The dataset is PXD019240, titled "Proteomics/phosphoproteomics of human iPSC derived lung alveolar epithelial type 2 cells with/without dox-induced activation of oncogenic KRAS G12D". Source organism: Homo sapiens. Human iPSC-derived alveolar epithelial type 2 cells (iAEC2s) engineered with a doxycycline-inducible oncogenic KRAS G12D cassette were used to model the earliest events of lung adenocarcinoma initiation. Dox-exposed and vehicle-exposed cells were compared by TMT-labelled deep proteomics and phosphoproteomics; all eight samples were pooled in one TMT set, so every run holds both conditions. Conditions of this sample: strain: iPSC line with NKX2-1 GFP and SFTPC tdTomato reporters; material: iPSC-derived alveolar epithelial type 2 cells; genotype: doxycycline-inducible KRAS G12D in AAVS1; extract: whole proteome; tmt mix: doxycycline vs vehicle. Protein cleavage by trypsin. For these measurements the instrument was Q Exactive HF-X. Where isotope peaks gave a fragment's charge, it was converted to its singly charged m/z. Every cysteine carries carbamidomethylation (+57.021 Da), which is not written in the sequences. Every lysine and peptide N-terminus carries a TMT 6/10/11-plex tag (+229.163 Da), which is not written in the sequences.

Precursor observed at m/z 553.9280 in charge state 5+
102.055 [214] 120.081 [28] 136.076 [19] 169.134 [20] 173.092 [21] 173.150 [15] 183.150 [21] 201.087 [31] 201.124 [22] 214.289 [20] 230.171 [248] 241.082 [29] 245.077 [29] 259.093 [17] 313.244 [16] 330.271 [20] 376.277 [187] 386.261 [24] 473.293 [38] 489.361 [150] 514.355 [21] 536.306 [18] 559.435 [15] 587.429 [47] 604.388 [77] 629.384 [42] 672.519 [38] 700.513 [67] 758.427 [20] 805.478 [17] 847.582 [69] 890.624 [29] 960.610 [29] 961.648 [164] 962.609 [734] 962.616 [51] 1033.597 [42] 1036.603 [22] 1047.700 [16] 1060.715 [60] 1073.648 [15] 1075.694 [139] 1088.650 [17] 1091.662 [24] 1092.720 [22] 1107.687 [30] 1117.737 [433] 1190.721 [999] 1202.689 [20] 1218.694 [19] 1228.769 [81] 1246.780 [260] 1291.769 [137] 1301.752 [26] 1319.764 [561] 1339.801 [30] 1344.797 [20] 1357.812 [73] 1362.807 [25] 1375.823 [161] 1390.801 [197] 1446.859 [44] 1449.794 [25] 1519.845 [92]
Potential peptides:
* KIFDIDEAEEGVKDLK, probability 99%
Modified residues: only the fixed ones | Molecular formula: C114[13C]16H213N23[15N]4O37 | Share of listed intensity explained: 90% | Protein's organism: Homo sapiens | Measured neutral mass: 2764.604 Da | Order taken from the database: none
Ions assigned: imm. E 102.055, imm. F 120.081, internal EA-CO 173.092, internal EA 201.087, intact tag 230.171, internal EE-H2O 241.082, internal DE 245.077, internal EE 259.093, y1 376.277, b4-NH3²⁺ 473.293, y2 489.361, internal GVK 514.355, a1 559.435, b1 587.429, y3 604.388, internal GVKD 629.384, a2 672.519, b2 700.513, b3 847.582, y4 961.648, b4 962.609, a5 1047.700, y5 1060.715, b5 1075.694, y6 1117.737, b6 1190.721, y7-H2O 1228.769, y7 1246.780, a7 1291.769, b7-H2O 1301.752, b7 1319.764, y8-H2O 1357.812, a8 1362.807, y8 1375.823, b8 1390.801, y9 1446.859, b9 1519.845